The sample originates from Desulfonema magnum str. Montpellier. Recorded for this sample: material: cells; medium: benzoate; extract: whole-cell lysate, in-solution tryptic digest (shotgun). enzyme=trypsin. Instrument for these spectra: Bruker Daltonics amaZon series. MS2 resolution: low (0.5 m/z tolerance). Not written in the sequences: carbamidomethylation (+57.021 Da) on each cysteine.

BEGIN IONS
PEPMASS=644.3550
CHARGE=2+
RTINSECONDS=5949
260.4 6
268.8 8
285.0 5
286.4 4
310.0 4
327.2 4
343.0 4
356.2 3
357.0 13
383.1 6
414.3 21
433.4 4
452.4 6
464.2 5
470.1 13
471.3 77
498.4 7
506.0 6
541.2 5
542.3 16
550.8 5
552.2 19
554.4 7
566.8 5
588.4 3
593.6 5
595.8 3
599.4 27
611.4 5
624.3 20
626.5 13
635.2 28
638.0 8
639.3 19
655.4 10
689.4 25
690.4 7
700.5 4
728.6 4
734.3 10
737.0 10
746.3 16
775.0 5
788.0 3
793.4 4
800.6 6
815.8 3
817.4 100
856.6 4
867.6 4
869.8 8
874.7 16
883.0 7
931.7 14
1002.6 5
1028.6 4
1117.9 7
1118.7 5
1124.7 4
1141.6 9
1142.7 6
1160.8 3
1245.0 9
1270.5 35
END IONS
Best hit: VADAIEFAGPGLK
How sure: 99%
Modifications: none
Formula: C59H94N14O18
Mass error: +6.5 ppm
Explained intensity: 56%
Bonds covered: 9 of 12
Measured neutral mass: 1286.695 Da
Marked peaks:
- b8, 817.4
- y5, 471.3
- parent-H2O(2+), 635.2
- b6, 599.4
- y7, 689.4
- y4, 414.3
- b9, 874.7
- b7, 746.3
- y6, 542.3
- y9, 931.7
- b5, 470.1
- b4, 357.0
- b12, 1141.6
- y7+i, 690.4
- b5-H2O, 452.4
- b12+i, 1142.7
- y2, 260.4
- y10, 1002.6
- b11, 1028.6